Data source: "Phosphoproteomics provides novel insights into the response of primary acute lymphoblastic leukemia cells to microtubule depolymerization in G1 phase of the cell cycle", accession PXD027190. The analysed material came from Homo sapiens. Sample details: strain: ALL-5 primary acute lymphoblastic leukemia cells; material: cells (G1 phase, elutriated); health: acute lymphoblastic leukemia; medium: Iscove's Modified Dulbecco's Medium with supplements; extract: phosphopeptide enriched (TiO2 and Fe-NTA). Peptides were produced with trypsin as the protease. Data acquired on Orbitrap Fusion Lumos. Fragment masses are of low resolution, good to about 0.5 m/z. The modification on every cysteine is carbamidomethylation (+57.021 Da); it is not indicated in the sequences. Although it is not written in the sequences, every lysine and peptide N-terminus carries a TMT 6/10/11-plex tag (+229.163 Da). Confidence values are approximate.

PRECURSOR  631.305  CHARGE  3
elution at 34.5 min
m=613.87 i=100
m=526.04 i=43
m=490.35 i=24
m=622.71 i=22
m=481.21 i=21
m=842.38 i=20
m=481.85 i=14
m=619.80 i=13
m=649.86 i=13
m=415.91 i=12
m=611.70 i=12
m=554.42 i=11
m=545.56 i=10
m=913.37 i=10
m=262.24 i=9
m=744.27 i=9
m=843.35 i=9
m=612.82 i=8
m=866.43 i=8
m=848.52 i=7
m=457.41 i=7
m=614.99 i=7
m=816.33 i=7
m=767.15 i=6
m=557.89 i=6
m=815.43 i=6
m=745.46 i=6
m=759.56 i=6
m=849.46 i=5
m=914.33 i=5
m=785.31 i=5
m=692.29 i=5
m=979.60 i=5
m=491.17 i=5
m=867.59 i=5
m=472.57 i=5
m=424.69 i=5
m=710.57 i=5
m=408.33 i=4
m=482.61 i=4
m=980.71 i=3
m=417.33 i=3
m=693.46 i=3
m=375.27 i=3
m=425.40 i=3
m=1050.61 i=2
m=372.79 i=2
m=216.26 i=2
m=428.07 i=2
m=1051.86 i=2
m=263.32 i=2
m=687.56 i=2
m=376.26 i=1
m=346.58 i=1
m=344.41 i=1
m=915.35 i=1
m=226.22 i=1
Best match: DSLFSSLAGS[Phospho]QDLSR
Match probability: 0.85
Lower-ranked matches: DSLFSSLAGSQDLS[Phospho]R (0.15)
Positional isomers that this scan does not fully resolve.
Modifications: phosphorylation on S10; Formula: C74[13C]4H128N20[15N]O31P; Theoretical neutral mass: 1890.8927 Da; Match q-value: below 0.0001; From protein: Rho guanine nucleotide exchange factor 18 (ARHGEF18, Q6ZSZ5); Observed mass: 1890.893 Da; Residues the ladder does not order: D1-S6, S10-Q11, S14-R15
Peak assignments, taking the likeliest candidate:
b8^2: 526.04
y4: 490.35
y7: 842.38
b9^2: 554.42
b9-H2O^2 or b3: 545.56
y8: 913.37
y2: 262.24
y7+i: 843.35
b6: 866.43
b6-H2O: 848.52
y8^2: 457.41
b13-H3PO4^2: 767.15
y8-H3PO4: 815.43
b12^2: 759.56
y8+i: 914.33
y6: 785.31
b7: 979.60
y4+i: 491.17
b6+i: 867.59
b12-H3PO4^2: 710.57
y8-H3PO4^2: 408.33
b7+i: 980.71
y3: 375.27
b8: 1050.61
y7-H3PO4^2: 372.79